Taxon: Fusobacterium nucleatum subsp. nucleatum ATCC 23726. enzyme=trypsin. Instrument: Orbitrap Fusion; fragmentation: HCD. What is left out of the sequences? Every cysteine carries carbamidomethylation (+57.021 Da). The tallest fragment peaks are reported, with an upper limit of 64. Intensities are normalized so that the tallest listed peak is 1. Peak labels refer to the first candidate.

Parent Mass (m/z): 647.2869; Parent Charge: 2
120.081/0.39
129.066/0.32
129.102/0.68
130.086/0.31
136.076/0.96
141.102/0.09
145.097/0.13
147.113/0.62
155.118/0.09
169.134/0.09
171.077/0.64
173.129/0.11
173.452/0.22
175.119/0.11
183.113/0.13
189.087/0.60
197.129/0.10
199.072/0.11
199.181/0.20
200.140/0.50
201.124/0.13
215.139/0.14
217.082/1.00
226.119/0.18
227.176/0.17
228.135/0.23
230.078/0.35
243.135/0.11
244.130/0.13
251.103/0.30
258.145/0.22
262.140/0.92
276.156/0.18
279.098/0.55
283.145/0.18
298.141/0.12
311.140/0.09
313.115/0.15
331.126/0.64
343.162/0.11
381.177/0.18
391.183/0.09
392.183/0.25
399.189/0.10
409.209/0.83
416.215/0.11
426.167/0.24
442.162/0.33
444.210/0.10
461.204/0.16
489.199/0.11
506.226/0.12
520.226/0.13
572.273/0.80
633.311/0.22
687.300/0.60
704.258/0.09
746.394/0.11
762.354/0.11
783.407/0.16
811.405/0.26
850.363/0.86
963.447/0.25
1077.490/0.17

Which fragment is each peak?
Imm-F: 120.081
y1-H2O: 129.102
y1-NH3: 130.086
Imm-Y: 136.076
y1: 147.113
a2: 189.087
b2-H2O: 199.072
int NL-CO: 200.140
b2: 217.082
int NL: 228.135
int DN: 230.078
y2-H2O: 244.130
int YD-CO: 251.103
y2: 262.140
int YD: 279.098
int YF-CO: 283.145
int YF: 311.140
b3-H2O: 313.115
b3: 331.126
int DNL: 343.162
y3-NH3: 392.183
y3: 409.209
a4: 416.215
int DYF: 426.167
int YDY: 442.162
b4: 444.210
int DNLY: 506.226
y4: 572.273
y5: 687.300
y6: 850.363
y7: 963.447
y8: 1077.490

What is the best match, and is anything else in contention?
TDNLYDYFDK, 0.99